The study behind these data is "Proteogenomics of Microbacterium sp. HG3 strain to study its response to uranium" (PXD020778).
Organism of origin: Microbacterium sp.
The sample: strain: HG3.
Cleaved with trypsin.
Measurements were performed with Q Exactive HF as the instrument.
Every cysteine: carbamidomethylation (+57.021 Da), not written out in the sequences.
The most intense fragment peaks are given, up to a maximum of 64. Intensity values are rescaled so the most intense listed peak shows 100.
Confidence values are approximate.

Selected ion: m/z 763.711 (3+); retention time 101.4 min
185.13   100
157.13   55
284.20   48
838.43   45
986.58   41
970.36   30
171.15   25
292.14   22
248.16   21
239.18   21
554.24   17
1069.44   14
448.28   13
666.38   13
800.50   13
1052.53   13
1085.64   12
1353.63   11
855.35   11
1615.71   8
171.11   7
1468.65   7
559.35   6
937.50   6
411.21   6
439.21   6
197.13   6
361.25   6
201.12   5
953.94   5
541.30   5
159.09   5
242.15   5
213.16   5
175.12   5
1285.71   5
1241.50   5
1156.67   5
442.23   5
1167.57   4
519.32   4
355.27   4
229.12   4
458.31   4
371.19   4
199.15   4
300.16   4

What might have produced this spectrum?
#1 LAVVPGHFDWDDVGDFASLTK (confidence 99%)

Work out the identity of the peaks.
248.16: y2
361.25: y3
448.28: y4
519.32: y5
666.38: y6
838.43: y8
937.50: y9
1052.53: y10
1167.57: y11
1353.63: y12
1468.65: y13
1615.71: y14
953.94: y17^2
185.13: b2
284.20: b3
157.13: a2
171.11: AV internal
171.15: VV-CO internal
197.13: VP internal
199.15: VV internal
201.12: SL internal
292.14: PGH internal
439.21: PGHF internal
554.24: PGHFD internal
159.09: immonium W

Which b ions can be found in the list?
b2 and b3.

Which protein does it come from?
Sugar phosphate nucleotidyltransferase (NMQ05_06225, A0ACD4B9V6, Microbacterium maritypicum), residues 271 to 291 (other genes whose proteins hold it: 1).

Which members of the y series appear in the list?
y2, y3, y4, y5, y6, y8, y9, y10, y11, y12, y13, y14 and y17.

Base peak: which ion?
The ion at m/z 185.13 is b2, corresponding to the first 2 residues (LA), charge 1+.